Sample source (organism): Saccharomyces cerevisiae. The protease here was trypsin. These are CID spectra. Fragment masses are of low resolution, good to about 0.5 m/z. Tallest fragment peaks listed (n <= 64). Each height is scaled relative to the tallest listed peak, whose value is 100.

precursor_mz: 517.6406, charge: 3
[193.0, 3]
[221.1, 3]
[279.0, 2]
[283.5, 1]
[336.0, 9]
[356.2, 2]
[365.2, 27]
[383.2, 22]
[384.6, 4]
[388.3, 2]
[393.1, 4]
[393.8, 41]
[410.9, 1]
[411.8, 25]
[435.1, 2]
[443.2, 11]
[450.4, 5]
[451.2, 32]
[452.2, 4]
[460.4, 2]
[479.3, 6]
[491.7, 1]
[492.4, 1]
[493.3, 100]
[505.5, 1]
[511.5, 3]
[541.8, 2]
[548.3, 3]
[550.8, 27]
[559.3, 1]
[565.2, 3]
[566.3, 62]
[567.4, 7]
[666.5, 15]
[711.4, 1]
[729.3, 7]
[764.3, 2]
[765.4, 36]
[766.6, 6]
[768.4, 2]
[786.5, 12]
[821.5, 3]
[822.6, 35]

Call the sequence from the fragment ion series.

The 3+ precursor ion, m/z 517.6406, has neutral mass 1549.900 Da.

y ladder as read from the C-terminus, with water plus a proton (19.018) as the base:
y1 451.2: +432.2 = K(+304.21)
y2 566.3: +115.1 = D
y3 729.3: +163.0 = Y
y4 786.5: +57.2 = G
From the last y ion to the whole peptide (MH+): 764.4 = a gap, left open

b ladder, starting at 1.007 for a proton, read from the N-terminus:
b? 666.5: +665.5 = a gap, left open
b? 765.4: +98.9 = V
b? 822.6: +57.2 = G
Subtracting water and the last b ion from MH+: 710.3 = a gap, left open

Together the steps give [665.5 Da]VGYDK[+304.2054], with each open stretch written as its mass.

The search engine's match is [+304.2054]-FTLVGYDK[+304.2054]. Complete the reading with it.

665.5: [+304.2054]-FTL, 665.406 by calculation
The whole peptide comes to 1549.897 Da, against 1549.900 measured.

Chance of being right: 99%
Peak identities: 365.2 y3++, 383.2 b4++, 384.6 y4-H2O++, 393.8 y4++, 411.8 b5++, 443.2 y5++, 451.2 y1, 493.3 b6++, 511.5 precursor-H2O+++, 548.3 y2-H2O, 550.8 b7++ or y7++, 566.3 y2, 567.4 y2 13C, 666.5 b3, 729.3 y3, 765.4 b4, 766.6 b4 13C, 786.5 y4, 822.6 b5